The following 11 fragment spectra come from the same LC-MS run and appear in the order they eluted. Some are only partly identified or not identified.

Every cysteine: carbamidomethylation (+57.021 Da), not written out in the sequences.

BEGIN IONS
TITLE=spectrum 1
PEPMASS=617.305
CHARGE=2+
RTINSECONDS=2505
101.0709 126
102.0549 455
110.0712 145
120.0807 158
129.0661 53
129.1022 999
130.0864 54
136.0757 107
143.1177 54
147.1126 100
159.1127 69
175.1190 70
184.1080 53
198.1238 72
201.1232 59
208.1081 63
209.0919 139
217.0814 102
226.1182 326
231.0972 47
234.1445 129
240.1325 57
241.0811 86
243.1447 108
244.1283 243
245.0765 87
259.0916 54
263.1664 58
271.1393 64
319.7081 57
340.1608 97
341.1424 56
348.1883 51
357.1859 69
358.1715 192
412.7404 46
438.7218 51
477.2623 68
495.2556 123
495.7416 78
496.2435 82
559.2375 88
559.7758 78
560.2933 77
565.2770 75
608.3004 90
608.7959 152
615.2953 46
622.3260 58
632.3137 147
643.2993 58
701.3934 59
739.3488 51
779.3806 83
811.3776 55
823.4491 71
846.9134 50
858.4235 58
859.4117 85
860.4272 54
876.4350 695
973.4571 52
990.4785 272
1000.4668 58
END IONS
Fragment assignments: y1 (147.11), y2 (234.14), y3 (348.19), y4 (495.26), y5 (632.31), y6 (779.38), y7 (876.44), y7^2 (438.72), y8 (990.48), y8^2 (495.74), b2 (244.13), b3 (358.17), b6 (739.35), b8 (1000.47), y1-H2O (129.10), y1-NH3 (130.09), y7-H2O (858.42), y7-NH3 (859.41), y8-NH3 (973.46), b2-H2O (226.12), b3-H2O (340.16), b3-NH3 (341.14), precursor-H2O^2 (608.30), precursor-NH3^2 (608.80), int. KN (243.14), int. PFHFN (643.30), Imm-H (110.07), Imm-F (120.08), y8^2 M+1 (496.24)
Candidate peptides: {"N[+0.9840]KNPFHFNSK": "99%"}
Formula: C56H80N16O16
Observed mass: 1232.595 Da
Order not fixed by the main ion series: N1-K2

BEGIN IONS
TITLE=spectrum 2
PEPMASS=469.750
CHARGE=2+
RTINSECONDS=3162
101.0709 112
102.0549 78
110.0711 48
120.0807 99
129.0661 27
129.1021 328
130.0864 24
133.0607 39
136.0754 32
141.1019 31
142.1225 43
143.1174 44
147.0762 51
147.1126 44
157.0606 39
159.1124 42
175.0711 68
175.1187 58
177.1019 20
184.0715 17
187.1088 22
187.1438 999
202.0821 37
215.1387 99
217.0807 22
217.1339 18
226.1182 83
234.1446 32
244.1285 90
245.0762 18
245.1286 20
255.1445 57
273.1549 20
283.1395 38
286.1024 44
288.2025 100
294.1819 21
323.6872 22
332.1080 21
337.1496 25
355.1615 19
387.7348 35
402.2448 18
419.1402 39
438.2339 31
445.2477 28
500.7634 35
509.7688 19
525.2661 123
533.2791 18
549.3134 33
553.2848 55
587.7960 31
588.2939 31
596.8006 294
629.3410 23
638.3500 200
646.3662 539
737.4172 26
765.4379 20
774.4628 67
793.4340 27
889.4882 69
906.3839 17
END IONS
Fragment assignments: y1 (147.11), y2 (234.14), y4 (438.23), y5 (525.27), y6 (638.35), y7 (737.42), b3 (202.08), y1-H2O (129.10), y1-NH3 (130.09), b3-H2O (184.07), b4-H2O (283.14), Imm-F (120.08)
Candidate peptides: {"GGSVLSGFSK": "90%"}
Formula: C41H67N11O14
Observed mass: 937.485 Da
Order not fixed by the main ion series: G1-S3, G7-F8

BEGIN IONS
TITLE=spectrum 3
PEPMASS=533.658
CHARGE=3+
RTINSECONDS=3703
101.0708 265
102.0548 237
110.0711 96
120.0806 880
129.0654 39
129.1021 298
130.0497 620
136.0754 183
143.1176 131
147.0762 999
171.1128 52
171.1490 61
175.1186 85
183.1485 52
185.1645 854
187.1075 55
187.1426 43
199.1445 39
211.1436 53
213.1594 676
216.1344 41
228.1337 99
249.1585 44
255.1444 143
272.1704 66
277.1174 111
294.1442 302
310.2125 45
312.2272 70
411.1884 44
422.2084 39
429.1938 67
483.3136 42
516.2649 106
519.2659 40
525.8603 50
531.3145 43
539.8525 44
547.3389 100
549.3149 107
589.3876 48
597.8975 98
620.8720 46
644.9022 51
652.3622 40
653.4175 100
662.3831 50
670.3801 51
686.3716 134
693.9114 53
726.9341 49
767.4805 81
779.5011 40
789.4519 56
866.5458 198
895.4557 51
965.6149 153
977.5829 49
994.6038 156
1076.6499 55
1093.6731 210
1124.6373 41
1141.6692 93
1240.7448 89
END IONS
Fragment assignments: y1 (147.08), y2 (294.14), y3 (422.21), y12^2 (693.91), b2 (213.16), b3 (312.23), b8 (866.55), b10^2 (539.85), b11^2 (589.39), b12^2 (653.42), y1-H2O (129.07), y1-NH3 (130.05), y2-NH3 (277.12), b12-NH3^2 (644.90), a2 (185.16), int. VV-CO (171.15), int. PL-CO (183.15), int. VS (187.11), int. VV (199.14), int. PL (211.14), int. SK (216.13), int. VQ (228.13), int. PLV (310.21), Imm-Q (101.07), Imm-F (120.08)
Candidate peptides: {"LVVSKNKPLVVQFQ": "95%"}
Formula: C75H127N19O19
Observed mass: 1597.952 Da
Order not fixed by the main ion series: L1-V2, S4-P8, L9-V10

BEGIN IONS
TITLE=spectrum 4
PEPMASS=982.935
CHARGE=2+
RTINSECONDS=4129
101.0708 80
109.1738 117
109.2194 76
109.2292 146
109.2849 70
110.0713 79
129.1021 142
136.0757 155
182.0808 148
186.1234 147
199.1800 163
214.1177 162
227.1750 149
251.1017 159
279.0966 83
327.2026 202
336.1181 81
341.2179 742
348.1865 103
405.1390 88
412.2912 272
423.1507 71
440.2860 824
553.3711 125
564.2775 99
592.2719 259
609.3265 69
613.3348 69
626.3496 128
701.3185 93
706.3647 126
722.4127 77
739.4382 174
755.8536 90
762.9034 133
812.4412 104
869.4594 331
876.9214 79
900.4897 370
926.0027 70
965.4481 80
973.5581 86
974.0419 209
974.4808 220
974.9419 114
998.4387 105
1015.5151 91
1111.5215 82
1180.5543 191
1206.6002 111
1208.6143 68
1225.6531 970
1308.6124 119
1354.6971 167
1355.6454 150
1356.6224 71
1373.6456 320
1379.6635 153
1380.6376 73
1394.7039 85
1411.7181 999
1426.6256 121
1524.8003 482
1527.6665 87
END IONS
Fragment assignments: y1 (182.08), y11 (1180.55), y12 (1308.61), y13 (1379.66), b2 (279.10), b3 (336.12), b4 (423.15), b9 (998.44), b10 (1111.52), b13 (1426.63), b14 (1527.67), y6-H2O (592.27), b4-H2O (405.14), a2 (251.10), Imm-Q (101.07), Imm-Y (136.08)
Candidate peptides: {"DYGSYAQGRIN[+0.9840]EATQGAY": "95%"}
Formula: C84H121N23O32
Observed mass: 1963.855 Da
Order not fixed by the main ion series: D1-Y2, G8-R9, N11-A13, Q15-A17

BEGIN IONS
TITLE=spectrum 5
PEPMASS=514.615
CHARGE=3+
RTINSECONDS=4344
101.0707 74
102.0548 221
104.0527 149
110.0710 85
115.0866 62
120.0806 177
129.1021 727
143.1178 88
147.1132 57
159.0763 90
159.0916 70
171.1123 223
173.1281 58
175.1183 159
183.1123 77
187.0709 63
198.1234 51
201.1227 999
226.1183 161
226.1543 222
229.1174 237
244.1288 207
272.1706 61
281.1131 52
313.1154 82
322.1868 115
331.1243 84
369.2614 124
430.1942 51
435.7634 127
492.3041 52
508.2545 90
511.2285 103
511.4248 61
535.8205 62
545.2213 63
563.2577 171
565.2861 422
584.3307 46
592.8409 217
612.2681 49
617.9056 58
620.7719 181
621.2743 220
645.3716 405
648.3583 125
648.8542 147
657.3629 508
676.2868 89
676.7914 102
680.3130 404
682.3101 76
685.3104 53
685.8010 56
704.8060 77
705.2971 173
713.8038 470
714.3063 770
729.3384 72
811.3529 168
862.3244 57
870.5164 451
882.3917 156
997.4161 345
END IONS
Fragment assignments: y1 (175.12), y2 (272.17), y5 (645.37), y7 (870.52), y7^2 (435.76), y8^2 (492.30), y9^2 (535.82), y10^2 (592.84), y11^2 (657.36), b2 (229.12), y10-NH3^2 (584.33), y11-H2O^2 (648.36), y11-NH3^2 (648.85), a2 (201.12), int. ENS-H2O (313.12), int. ENS (331.12), Imm-E (102.05)
Candidate peptides: {"DLENSLPKPYLPR": "99%"}
Formula: C70H112N18O21
Observed mass: 1540.823 Da
Order not fixed by the main ion series: D1-L2, P7-K8, P9-L11

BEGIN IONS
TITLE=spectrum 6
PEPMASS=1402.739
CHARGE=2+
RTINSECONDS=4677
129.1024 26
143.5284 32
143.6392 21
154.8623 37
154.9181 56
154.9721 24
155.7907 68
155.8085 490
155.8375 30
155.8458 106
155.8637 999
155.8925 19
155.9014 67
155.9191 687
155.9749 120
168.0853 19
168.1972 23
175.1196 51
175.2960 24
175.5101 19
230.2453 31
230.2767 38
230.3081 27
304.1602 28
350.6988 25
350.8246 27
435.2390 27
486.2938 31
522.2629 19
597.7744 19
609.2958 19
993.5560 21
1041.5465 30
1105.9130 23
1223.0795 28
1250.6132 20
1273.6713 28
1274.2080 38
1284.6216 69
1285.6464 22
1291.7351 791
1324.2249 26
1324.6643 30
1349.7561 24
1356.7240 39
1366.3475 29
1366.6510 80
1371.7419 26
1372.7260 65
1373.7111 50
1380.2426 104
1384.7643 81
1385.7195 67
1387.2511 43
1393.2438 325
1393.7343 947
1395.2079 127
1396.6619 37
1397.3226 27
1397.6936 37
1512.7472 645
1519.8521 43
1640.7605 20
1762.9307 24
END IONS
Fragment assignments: y1 (175.12), y3 (435.24), y4 (522.26), y5 (609.30), y9 (993.56), y12 (1291.74), y14 (1519.85), y16 (1762.93), b9 (1041.55), b11 (1284.62), b12 (1397.69), b13 (1512.75), precursor-H2O^2 (1393.24), precursor-NH3^2 (1393.73)
Candidate peptides: {"CPLTVVQSRNELDKGIGTIISSPYR selected as M+1": "90%"}
Formula: C121H203N35O39S
Observed mass: 2803.463 Da (M+1 peak)
Order not fixed by the main ion series: C1-R9, N10-E11, K14-I16, G17-I20, P23-Y24

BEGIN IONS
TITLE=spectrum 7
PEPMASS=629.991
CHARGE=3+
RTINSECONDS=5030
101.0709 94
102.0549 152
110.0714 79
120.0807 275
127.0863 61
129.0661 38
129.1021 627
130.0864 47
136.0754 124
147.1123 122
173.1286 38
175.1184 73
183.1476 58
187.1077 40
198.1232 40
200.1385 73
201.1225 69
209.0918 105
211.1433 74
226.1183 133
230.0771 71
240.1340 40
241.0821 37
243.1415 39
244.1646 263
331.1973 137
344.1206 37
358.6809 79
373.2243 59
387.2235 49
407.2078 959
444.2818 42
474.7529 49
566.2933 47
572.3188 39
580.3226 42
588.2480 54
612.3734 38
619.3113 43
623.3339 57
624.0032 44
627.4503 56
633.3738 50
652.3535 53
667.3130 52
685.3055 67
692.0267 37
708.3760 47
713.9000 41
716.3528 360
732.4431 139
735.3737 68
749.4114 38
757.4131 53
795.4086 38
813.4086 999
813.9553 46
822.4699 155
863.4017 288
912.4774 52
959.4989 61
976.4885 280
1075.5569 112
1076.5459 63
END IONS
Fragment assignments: y1 (147.11), y5 (619.31), y6 (716.35), y6^2 (358.68), y7 (813.41), y7^2 (407.21), y8 (912.48), b2 (230.08), b3 (344.12), b5 (588.25), b7 (863.40), b8 (976.49), b9 (1075.56), y1-H2O (129.10), y1-NH3 (130.09), y7-H2O (795.41), int. PQ-CO (198.12), int. PQ (226.12), int. PFK (373.22), int. PFKFL (633.37), int. PFKFLV (732.44), Imm-Q (101.07), Imm-E (102.05), Imm-F (120.08)
Candidate peptides: {"NN[+0.9840]NPFKFLVPPQESQK": "50%", "N[+0.9840]NNPFKFLVPPQESQK": "50%"}
These differ only in where the modification sits.
Observed mass: 1886.951 Da

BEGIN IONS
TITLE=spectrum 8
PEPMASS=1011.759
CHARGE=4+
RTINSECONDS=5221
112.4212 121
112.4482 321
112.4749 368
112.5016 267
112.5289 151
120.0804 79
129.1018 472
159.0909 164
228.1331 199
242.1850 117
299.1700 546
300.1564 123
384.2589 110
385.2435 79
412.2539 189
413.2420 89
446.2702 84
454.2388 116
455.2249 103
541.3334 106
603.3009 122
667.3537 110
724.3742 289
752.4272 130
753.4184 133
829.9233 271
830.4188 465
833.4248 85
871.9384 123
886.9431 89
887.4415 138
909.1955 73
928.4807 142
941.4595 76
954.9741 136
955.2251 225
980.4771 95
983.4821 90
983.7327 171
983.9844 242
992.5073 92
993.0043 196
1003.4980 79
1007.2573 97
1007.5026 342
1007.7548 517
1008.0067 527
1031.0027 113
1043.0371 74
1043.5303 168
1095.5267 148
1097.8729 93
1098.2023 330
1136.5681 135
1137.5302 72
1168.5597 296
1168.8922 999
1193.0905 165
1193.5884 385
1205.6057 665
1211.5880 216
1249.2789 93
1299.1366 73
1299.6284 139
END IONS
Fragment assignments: y4 (446.27), y8 (833.42), y11 (1205.61), y11^2 (603.30), y12^2 (667.35), y13^2 (724.37), y15^2 (829.92), y16^2 (886.94), y29^3 (1098.20), y31^3 (1168.89), y32^3 (1211.59), y33^3 (1249.28), y34^4 (954.97), y35^4 (983.48), b2 (228.13), b3 (299.17), b4 (412.25), b7 (752.43), b16^2 (871.94), b17^2 (928.48), b18^2 (993.00), b19^2 (1043.53), b20^2 (1136.57), b21^2 (1193.59), b23^2 (1299.14), b18-H2O^2 (983.98), a4 (384.26), precursor-H2O^4 (1007.26), precursor-NH3^4 (1007.50), int. LK (242.19), int. PNNK (454.24), Imm-F (120.08), Imm-W (159.09), y15^2 M+1 (830.42), y16^2 M+1 (887.44), y34^4 M+1 (955.23), y35^4 M+1 (983.73), precursor-NH3^4 M+1 (1007.75), precursor-NH3^4 M+2 (1008.01), b23^2 M+1 (1299.63)
Candidate peptides: {"LNALKPDN[+0.9840]RIESEGGFIETWNPNNKPFQCAGVALSR": "35%", "LNALKPDNRIESEGGFIETWNPN[+0.9840]NKPFQCAGVALSR": "30%", "LNALKPDNRIESEGGFIETWN[+0.9840]PNNKPFQCAGVALSR": "5%"}
These differ only in where the modification sits.
Observed mass: 4043.007 Da

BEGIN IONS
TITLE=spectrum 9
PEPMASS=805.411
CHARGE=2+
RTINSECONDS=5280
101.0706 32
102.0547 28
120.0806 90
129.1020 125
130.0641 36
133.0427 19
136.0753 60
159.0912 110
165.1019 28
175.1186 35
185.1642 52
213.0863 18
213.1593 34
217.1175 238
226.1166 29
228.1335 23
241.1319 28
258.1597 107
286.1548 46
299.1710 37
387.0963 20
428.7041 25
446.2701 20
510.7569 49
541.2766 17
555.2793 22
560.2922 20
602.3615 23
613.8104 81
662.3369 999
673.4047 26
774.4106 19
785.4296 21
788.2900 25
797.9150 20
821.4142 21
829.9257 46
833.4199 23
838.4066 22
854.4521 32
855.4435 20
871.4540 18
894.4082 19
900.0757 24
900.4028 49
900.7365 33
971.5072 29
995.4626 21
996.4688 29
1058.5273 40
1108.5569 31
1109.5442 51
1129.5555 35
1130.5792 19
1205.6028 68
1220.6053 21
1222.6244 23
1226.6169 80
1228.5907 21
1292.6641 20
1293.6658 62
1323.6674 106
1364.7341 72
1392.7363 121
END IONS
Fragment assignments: y6 (785.43), y9 (1058.53), y10 (1129.56), y11 (1226.62), y11^2 (613.81), y12 (1323.67), y12^2 (662.34), b2 (286.15), a2 (258.16), int. PD (213.09), int. PASGEL (555.28), Imm-E (102.05), Imm-W (159.09)
Candidate peptides: {"WVPPASGELRPDVW selected as M+1": "85%"}
Formula: C76H109N19O20
Observed mass: 1608.807 Da (M+1 peak)
Order not fixed by the main ion series: W1-V2, S6-E8, L9-W14

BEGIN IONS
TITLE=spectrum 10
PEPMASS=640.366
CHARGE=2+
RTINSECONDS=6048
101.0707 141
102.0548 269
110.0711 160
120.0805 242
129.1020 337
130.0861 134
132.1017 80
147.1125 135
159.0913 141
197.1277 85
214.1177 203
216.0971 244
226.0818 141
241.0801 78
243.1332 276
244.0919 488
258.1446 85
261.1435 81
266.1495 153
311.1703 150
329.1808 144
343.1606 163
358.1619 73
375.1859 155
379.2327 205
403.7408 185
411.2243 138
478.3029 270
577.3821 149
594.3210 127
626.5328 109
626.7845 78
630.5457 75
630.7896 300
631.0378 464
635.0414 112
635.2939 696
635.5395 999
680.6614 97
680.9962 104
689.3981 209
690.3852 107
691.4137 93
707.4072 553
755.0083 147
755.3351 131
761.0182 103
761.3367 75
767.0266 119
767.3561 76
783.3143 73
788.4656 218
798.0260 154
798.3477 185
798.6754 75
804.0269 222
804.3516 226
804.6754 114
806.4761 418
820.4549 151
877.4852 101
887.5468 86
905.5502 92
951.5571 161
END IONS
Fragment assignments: y1 (132.10), y3 (375.19), y9 (951.56), b2 (216.10), b3 (329.18), b8 (806.48), b9 (905.55), y3-NH3 (358.16), b3-H2O (311.17), b8-H2O (788.47), b9-H2O (887.55), a1 (101.07)
Candidate peptides: {"QSLPPGLLVQDL": "40%"}
Observed mass: 1278.717 Da

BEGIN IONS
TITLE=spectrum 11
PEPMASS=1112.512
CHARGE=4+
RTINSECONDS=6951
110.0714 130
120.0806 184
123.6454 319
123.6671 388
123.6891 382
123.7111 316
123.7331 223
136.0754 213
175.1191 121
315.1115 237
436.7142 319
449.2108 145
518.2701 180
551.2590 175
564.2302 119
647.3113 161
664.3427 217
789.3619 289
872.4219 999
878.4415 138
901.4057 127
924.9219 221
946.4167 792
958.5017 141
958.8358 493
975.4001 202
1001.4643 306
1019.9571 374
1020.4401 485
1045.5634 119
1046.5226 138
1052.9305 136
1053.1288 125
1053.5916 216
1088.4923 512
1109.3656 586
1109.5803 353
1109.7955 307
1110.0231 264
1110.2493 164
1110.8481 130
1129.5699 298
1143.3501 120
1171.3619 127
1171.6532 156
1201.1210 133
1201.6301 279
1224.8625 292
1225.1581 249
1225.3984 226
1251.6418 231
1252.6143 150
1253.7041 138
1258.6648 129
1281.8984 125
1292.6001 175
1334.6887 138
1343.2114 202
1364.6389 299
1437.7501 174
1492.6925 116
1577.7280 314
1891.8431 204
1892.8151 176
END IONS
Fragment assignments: y1 (175.12), y4 (518.27), y5 (647.31), y7 (872.42), y7^2 (436.71), y8 (1001.46), y10 (1292.60), y13 (1577.73), y13^2 (789.36), y16 (1891.84), y16^2 (946.42), y17^2 (1019.96), b4 (449.21), int. PGC (315.11), Imm-F (120.08), Imm-Y (136.08)
Candidate peptides: {"PSYTNGPQEIYIQQGNGIFGMIFPGCPSTYQEPQESQQR": "90%"}
Formula: C195H288N52O64S2
Observed mass: 4446.019 Da
Order not fixed by the main ion series: P1-T4, N5-I22, P24-C26, P27-T29, Y30-Q31, P33-Q34, S36-Q38

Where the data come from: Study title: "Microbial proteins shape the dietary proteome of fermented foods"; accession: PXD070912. Experimental condition: material: tempeh; extract: SDS lysate, S-Trap tryptic peptides. Cleavage enzyme: trypsin. Which instrument and fragmentation? Orbitrap Exploris 480 and HCD.